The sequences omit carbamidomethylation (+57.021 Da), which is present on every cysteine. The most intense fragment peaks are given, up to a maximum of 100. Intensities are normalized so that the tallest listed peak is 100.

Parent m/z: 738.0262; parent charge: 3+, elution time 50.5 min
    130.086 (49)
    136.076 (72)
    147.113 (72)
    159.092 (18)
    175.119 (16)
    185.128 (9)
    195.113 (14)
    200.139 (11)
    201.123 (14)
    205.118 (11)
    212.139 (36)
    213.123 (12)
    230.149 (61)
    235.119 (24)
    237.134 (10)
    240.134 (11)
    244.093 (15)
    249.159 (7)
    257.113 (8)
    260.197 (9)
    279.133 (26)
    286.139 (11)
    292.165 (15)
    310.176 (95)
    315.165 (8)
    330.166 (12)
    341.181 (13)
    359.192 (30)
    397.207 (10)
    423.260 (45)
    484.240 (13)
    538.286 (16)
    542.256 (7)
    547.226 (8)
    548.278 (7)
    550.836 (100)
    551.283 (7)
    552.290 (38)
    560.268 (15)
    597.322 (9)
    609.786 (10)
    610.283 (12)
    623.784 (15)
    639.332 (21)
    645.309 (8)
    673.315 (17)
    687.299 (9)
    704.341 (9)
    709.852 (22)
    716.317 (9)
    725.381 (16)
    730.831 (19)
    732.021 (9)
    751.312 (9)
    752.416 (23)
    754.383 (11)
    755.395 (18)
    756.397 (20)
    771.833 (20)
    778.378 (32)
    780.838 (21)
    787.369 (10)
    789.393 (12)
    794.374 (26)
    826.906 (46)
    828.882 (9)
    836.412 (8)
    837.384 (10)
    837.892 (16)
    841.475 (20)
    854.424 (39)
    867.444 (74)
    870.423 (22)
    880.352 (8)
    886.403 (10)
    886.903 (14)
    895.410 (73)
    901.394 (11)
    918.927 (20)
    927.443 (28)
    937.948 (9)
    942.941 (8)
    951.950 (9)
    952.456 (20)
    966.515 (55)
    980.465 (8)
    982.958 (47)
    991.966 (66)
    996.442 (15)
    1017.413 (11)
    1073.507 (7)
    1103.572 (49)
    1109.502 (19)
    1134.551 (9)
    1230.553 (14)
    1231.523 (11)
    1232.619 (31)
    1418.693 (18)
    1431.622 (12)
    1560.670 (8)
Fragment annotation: {"y1 +K": 147.11, "y2 +Y": 310.18, "y3 +I": 423.26, "y4 +D": 538.29, "y5 +T": 639.33, "y6 +L": 752.42, "y7 +D": 867.44, "y8 +V": 966.52, "y9 +H": 1103.57, "y9^2+": 552.29, "y10 +E": 1232.62, "y11 +W": 1418.69, "y11^2+": 709.85, "y12^2+ +H": 778.38, "y13^2+ +P": 826.91, "y14^2+ +S": 870.42, "y15^2+ +N": 927.44, "y16^2+ +E": 991.97, "y17^3+ +K": 704.34, "b2 +TK": 230.15, "b3 +E": 359.19, "b5 +NS": 560.27, "b7 +PH": 794.37, "b8 +W": 980.47, "b9 +E": 1109.50, "b10^2+ +H": 623.78, "b11^2+ +V": 673.32, "b12^2+ +D": 730.83, "b13^2+ +L": 787.37, "b14^2+ +T": 837.89, "b15^2+ +D": 895.41, "b16^2+ +I": 951.95, "y1-NH3": 130.09, "y2-H2O": 292.17, "y15-NH3^2+": 918.93, "y16-H2O^2+": 982.96, "b2-H2O": 212.14, "b2-NH3": 213.12, "b3-H2O": 341.18, "b5-H2O": 542.26, "b14-H2O^2+": 828.88, "b15-H2O^2+": 886.40, "b15-NH3^2+": 886.90, "b16-H2O^2+": 942.94, "a8": 952.46, "p-H2O^3+": 732.02, "int. PH": 235.12, "int. HV": 237.13, "int. EN": 244.09, "int. DLT": 330.17, "int. PHWEH": 687.30, "Imm-Y": 136.08, "Imm-W": 159.09}
Peptide call: TKENSPHWEHVDLTDIYK
Reliability: near certain
Could also be: nothing close
Molecular formula: C99H146N26O32 | Mass error: -1.3 ppm | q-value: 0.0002 | Protein: Glutamate receptor ionotropic, NMDA 2B (Grin2b, Q01097) | Protein positions: 1139-1156 | Species: Mus musculus | Measured neutral mass: 2211.057 Da | Residues the ladder does not order: none

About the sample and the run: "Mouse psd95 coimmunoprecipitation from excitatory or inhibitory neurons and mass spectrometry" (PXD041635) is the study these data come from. The sample under study is from Mus musculus. Sample conditions: genotype: PSD95-GFP knock-in, Cre in vGAT inhibitory neurons; neuron type: inhibitory; extract: GFP nanobody pull-down of PSD95 complexes. Digestion: trypsin. Acquired on LTQ with HCD.